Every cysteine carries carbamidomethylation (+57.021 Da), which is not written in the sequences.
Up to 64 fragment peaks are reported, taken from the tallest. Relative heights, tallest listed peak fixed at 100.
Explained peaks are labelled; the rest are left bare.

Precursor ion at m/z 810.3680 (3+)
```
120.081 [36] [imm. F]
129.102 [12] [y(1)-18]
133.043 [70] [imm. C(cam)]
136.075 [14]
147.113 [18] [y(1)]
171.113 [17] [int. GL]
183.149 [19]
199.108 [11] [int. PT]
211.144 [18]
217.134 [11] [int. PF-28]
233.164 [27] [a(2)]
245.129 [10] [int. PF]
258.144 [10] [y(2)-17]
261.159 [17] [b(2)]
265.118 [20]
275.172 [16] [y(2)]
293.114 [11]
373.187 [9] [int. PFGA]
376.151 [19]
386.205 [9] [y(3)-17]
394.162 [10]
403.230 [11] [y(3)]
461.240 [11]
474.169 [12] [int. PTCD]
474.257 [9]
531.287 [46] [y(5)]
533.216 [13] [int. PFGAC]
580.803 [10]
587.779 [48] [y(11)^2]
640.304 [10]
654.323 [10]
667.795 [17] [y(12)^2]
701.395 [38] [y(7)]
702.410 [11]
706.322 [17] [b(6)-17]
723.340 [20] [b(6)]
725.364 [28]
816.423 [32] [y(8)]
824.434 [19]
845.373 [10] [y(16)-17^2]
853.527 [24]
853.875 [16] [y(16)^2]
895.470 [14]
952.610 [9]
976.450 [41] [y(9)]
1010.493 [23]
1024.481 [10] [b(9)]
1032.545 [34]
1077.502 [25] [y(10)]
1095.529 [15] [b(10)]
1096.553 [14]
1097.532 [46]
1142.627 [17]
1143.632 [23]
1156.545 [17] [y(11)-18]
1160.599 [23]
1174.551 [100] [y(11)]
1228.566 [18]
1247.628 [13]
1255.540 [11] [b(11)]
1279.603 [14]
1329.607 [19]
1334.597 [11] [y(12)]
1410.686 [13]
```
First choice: LFSFNNPFGACPTCDGLGAQQK
Confidence: 0.99
Mods: only the fixed ones
Precursor mass error: -4.9 ppm
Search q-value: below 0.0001
Measured neutral mass: 2428.082 Da
Residues the ladder does not order: L1-F2, S3-N6, P7-G9, G16-L17, G18-A19
Further peaks fit a co-eluting peptide: EYTMSDAVAFMTGAK (2+), giving 293.114: b(2) | 394.162: b(3) | 725.364: y(7) | 824.434: y(8) | 895.470: y(9) | 1010.493: y(10) | 1097.532: y(11) | 1228.566: y(12)

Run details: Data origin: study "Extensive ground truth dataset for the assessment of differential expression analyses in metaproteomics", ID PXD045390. The digest was prepared with trypsin. Note that the data were acquired on Orbitrap Exploris 480 with HCD fragmentation.